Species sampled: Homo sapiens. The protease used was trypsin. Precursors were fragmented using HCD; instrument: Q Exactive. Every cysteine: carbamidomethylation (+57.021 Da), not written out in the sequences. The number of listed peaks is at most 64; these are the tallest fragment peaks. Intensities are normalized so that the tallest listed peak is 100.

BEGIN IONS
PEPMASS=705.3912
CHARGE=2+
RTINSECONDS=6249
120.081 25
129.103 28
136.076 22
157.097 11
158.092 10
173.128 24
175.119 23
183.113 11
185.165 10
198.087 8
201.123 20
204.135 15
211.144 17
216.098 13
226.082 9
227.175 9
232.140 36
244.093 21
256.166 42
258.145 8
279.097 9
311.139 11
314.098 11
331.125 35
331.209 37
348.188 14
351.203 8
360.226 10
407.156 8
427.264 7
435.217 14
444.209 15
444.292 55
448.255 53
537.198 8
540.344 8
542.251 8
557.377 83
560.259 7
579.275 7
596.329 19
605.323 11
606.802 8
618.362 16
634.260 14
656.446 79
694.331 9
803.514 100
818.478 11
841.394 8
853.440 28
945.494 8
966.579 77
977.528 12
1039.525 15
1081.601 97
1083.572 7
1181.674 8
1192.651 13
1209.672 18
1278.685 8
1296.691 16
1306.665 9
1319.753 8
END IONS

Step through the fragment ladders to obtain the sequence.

At charge 2+, a precursor m/z of 705.3912 gives a neutral mass of 1408.768 Da.

y ladder, read from the C-terminal end, beginning with water plus a proton (19.018):
y1 175.119: +156.101 = R
y2 232.140: +57.021 = G
y3 331.209: +99.069 = V
y4 444.292: +113.083 = L/I
y5 557.377: +113.085 = L/I
y6 656.446: +99.069 = V
y7 803.514: +147.068 = F
y8 966.579: +163.065 = Y
y9 1081.601: +115.022 = D
y10 1209.672: +128.071 = Q
y11 1296.691: +87.019 = S
Gap from the last y ion to MH+: 113.08 = L/I

Beginning at a proton (1.007), read the b ions from the N-terminus:
b2 201.123: +200.116 = a gap, perhaps L/I + S, or T + V
b4 444.209: +243.086 = a gap, perhaps D + Q, or E + N, or G + W

This spectrum was matched to LSQDYFVLLVGR, which has a computed mass of 1408.771 Da. The masses do not tell L from I, so that choice is not read from the ladders.

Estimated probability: 0.99
Peak assignments: 175.119 = y1, 232.140 = y2, 331.209 = y3, 444.292 = y4, 557.377 = y5, 656.446 = y6, 803.514 = y7, 966.579 = y8, 1081.601 = y9, 1209.672 = y10, 1296.691 = y11, 201.123 = b2, 444.209 = b4, 158.092 = y1-NH3, 427.264 = y4-NH3, 596.329 = y10-H2O++, 1278.685 = y11-H2O, 183.113 = b2-H2O, 173.128 = a2, 129.103 = int. VG-CO, 157.097 = int. VG, 198.087 = int. SQ-H2O, 216.098 = int. SQ, 227.175 = int. LL, 244.093 = int. QD, 279.097 = int. DY, 311.139 = int. YF, 331.125 = int. SQD, 360.226 = int. FVL, 407.156 = int. QDY, 120.081 = F immonium, 136.076 = Y immonium